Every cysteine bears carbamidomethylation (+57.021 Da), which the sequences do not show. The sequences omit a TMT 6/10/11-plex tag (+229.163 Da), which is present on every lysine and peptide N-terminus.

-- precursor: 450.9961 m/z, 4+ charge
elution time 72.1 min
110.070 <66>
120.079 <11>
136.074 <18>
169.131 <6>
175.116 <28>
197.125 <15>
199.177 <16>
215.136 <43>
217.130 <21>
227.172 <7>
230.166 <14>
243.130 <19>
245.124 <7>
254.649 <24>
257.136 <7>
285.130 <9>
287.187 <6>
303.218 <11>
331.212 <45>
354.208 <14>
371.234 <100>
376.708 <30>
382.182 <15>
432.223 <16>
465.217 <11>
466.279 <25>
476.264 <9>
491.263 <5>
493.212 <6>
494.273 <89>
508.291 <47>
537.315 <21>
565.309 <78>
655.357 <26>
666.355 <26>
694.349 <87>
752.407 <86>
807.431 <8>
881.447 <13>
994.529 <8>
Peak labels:
* 175.116 = y1 +R
* 371.234 = y3 +PV
* 508.291 = y4 +H
* 254.649 = y4^2
* 655.357 = y5 +F
* 752.407 = y6 +P
* 376.708 = y6^2
* 881.447 = y7 +E
* 994.529 = y8 +L
* 331.212 = b1 +T
* 494.273 = b2 +Y
* 565.309 = b3 +A
* 694.349 = b4 +E
* 807.431 = b5 +I
* 354.208 = y3-NH3
* 491.263 = y4-NH3
* 432.223 = y7-H2O^2
* 476.264 = b2-H2O
* 303.218 = a1
* 466.279 = a2
* 537.315 = a3
* 666.355 = a4
* 169.131 = int. PV-CO
* 197.125 = int. PV
* 199.177 = int. IL-CO
* 215.136 = int. EI-CO
* 217.130 = int. PF-CO
* 227.172 = int. IL
* 243.130 = int. EI
* 245.124 = int. PF
* 257.136 = int. FH-CO
* 285.130 = int. FH
* 382.182 = int. PFH
* 110.070 = immonium H
* 120.079 = immonium F
* 136.074 = immonium Y
* 230.166 = tag ion
Suggested sequence: TYAEILEPFHPVR (confidence 99%)
Modifications: only the fixed ones
Calculated monoisotopic mass: 1799.9773 Da
Precursor error: -12.2 ppm
Intensity explained: 98%
Backbone bonds with an ion: 11 of 12
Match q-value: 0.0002
Source protein: NADH dehydrogenase [ubiquinone] 1 subunit C2 (Ndufc2, Q9CQ54)
Location: 108-120
Protein's organism: Mus musculus
Observed mass: 1799.955 Da
Order not shown by the fragments: P11-V12

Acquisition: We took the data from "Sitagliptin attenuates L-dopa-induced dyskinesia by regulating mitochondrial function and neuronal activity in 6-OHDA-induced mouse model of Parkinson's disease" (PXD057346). Sample species: Mus musculus. Experimental condition: run type: fraction series; material: striatum; mixed conditions: vehicle + L-dopa and sitagliptin + L-dopa; fraction: fraction 05. Enzyme used for proteolysis: trypsin. Instrument = Orbitrap Exploris 240; fragmentation = HCD.